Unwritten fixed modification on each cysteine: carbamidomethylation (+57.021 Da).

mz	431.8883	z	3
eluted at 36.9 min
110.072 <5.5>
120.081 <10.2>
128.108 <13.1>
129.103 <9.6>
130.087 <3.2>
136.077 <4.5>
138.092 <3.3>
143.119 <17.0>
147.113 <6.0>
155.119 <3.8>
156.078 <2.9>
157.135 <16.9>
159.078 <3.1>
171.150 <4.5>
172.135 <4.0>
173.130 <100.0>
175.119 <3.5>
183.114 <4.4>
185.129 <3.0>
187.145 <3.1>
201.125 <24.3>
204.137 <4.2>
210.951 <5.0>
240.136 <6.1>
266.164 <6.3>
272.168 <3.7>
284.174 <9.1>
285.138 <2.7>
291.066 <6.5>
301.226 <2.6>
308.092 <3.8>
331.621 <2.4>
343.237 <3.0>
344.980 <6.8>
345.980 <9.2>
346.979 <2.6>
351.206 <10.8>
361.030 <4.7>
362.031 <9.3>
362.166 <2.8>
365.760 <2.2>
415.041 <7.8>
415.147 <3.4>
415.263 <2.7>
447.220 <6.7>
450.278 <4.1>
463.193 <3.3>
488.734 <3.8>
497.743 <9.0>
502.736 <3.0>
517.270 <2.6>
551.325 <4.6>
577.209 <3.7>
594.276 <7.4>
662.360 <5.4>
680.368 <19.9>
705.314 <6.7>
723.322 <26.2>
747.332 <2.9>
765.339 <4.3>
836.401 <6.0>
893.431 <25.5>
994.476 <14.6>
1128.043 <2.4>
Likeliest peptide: unassigned

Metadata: Sample species: Homo sapiens. Experimental condition: strain: RPMI8226; material: myeloma cell line immunoprecipitate; genotype: transfected with HA-EZH2 plasmid; treatment: anti-HA immunoprecipitation (bait HA-EZH2); extract: anti-HA immunoprecipitate, SDS-PAGE gel band, trypsin digest. The proteins were cleaved with trypsin. Fragment spectra were generated by HCD and measured on LTQ Orbitrap.